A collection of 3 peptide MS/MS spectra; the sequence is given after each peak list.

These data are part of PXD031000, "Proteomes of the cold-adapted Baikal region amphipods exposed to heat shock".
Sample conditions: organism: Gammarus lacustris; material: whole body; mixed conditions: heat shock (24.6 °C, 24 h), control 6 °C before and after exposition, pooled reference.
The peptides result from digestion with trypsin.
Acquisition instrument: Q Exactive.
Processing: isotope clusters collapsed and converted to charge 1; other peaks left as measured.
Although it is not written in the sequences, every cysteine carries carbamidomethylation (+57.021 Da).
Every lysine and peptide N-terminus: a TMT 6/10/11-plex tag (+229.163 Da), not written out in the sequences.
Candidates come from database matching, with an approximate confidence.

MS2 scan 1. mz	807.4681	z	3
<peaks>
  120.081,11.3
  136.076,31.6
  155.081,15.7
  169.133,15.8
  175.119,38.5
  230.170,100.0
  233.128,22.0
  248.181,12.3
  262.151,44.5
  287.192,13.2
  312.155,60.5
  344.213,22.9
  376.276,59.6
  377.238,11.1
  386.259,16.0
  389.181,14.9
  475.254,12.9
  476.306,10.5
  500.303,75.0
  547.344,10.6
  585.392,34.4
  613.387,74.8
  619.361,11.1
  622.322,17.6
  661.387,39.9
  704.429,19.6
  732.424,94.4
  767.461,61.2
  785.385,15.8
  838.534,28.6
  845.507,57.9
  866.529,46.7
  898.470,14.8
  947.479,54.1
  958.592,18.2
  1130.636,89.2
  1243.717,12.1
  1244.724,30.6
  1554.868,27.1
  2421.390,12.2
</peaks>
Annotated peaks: y1 175.119 | whole tag 230.170 | b1 287.192 | internal PVD 312.155 | b2 386.259 | b3 500.303 | a4 585.392 | b4 613.387 | b6 767.461 | a7 838.534 | b7 866.529 | y8 1130.636 | y9 1243.717 | y12 1554.868
Rank 1: GVNLPGVPVDLPAVSEKDR (99%)
PTMs: only the fixed ones
Matched intensity: 50%

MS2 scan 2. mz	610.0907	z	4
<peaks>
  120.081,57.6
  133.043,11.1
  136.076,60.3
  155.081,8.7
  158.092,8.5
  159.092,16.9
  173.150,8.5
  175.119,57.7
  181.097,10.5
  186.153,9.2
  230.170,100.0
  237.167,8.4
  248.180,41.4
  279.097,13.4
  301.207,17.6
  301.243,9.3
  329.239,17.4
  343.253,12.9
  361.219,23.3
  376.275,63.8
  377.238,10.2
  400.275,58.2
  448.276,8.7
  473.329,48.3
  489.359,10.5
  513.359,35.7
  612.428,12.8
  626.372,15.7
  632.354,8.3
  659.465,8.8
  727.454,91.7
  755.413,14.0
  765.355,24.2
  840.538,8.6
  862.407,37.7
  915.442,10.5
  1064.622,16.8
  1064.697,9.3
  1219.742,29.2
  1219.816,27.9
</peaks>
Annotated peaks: immonium C(cam) 133.043 | whole tag 230.170 | y2^2 237.167 | a1 301.243 | b1 329.239 | y1 376.275 | b2 400.275 | y2 473.329 | b4 626.372 | b5 755.413 | b6 915.442
Rank 1: VAPEECPTLLTEAPLNPK (90%)
PTMs: only the fixed ones
Matched intensity: 34%

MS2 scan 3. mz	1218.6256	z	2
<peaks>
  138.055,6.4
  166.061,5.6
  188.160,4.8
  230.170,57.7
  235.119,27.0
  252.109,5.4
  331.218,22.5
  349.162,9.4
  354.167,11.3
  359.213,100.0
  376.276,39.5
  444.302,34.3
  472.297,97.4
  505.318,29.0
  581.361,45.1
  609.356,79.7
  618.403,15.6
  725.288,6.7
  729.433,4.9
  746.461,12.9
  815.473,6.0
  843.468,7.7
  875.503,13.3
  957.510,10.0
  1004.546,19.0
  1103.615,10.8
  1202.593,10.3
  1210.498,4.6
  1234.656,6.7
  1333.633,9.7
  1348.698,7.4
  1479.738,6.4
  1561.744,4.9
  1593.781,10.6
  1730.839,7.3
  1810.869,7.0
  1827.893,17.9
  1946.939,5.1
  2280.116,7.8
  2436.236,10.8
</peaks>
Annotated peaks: whole tag 230.170 | internal HP 235.119 | internal HN 252.109 | a1 331.218 | internal PHN 349.162 | b1 359.213 | y1 376.276 | a2 444.302 | b2 472.297 | y2 505.318 | a3 581.361 | b3 609.356 | y3 618.403 | internal PHNMNM 725.288 | y4-NH3 729.433 | y4 746.461 | a5 815.473 | b5 843.468 | y5 875.503 | b6 957.510 | y6 1004.546 | y7 1103.615 | b8 1202.593 | y8 1234.656 | b9 1333.633 | y9 1348.698 | y10 1479.738 | b11 1561.744 | y11 1593.781 | y12 1730.839 | y13-NH3 1810.869 | y13 1827.893 | y14-H2O 1946.939 | precursor 2436.236
Rank 1: EIHPHNMNMVEEQIEK (99%)
PTMs: only the fixed ones
Matched intensity: 95%